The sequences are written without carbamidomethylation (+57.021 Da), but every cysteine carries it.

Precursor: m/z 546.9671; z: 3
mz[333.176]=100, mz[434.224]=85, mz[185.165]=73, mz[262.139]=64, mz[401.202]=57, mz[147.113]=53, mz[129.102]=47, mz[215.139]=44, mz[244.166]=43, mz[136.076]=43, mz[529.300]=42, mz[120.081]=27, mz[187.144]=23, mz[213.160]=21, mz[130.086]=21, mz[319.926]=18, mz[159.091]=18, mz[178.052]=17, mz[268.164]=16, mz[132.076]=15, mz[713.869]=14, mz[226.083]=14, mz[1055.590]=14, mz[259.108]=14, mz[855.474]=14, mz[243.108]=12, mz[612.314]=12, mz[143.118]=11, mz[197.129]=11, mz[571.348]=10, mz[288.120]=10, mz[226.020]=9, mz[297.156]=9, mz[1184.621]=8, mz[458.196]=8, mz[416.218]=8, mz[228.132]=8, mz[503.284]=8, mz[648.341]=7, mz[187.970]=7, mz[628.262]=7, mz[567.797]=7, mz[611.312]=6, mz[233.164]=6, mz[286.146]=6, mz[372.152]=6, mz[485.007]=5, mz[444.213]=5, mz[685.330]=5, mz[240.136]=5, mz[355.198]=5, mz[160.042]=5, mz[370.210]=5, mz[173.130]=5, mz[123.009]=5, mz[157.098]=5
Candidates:
1. VINQETVFHVVEPK [very strong]
Modified residues: none; Formula: C75H119N19O22; Monoisotopic mass: 1637.8777 Da; Share of listed intensity explained: 32%; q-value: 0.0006; Observed mass: 1637.879 Da
Annotation: 120.081 [immonium F], 129.102 [y1-H2O], 130.086 [y1-NH3], 147.113 [y1], 185.165 [a2], 213.160 [b2], 244.166 [y2], 355.198 [y3-H2O], 372.152 [NQE internal], 571.348 [y5], 648.341 [y11-NH3^2], 713.869 [y12^2], 855.474 [y7], 1055.590 [y9]

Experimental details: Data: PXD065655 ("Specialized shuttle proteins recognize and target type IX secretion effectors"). Species: Flavobacterium johnsoniae. The sample: strain: CJ1827 (streptomycin-resistant derivative of ATCC 17061); material: cell lysate; medium: Casitone Yeast Extract (CYE); extract: anti-GFP co-immunoprecipitation after DSSO cross-linking. Digestion enzyme: trypsin. Mass spectrometer used: Q Exactive Plus. Fragment m/z values are singly charged equivalents where a charge could be assigned, and as recorded otherwise.